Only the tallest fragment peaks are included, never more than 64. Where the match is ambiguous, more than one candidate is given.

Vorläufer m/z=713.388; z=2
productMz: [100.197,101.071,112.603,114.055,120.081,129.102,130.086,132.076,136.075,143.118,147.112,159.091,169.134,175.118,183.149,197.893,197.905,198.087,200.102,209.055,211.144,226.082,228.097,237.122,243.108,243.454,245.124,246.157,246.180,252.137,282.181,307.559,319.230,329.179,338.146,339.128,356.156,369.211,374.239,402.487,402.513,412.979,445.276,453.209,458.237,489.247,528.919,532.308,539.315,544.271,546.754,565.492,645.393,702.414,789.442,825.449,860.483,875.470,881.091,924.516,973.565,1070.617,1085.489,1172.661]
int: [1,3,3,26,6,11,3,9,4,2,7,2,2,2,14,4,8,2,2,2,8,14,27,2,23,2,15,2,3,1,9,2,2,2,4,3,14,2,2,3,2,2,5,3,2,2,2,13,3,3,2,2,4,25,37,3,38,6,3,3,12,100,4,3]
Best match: [Acetyl]-ANQPLASGLSAQVK
Reliability: 99%
Backbone bonds with an ion: 13 of 13
Observed mass: 1424.761 Da
Labelled peaks: 147.11 is y1, 246.18 is y2, 374.24 is y3, 445.28 is y4, 532.31 is y5, 645.39 is y6, 702.41 is y7, 789.44 is y8, 860.48 is y9, 973.57 is y10, 1070.62 is y11, 114.06 is b1, 228.10 is b2, 356.16 is b3, 453.21 is b4, 129.10 is y1-H2O, 130.09 is y1-NH3, 338.15 is b3-H2O, 339.13 is b3-NH3, 200.10 is a2, 183.15 is int PL-CO, 211.14 is int PL, 243.11 is int NQ, 282.18 is int PLA, 329.18 is int LASG, 369.21 is int PLAS, 539.32 is int PLASGL, 101.07 is immonium Q

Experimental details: Sample organism: Schistosoma mansoni. Experimental condition: material: esophageal fragment of adult worm; time: adult, 45 days after mouse infection. Digestion: trypsin. Acquisition was done on Q Exactive HF.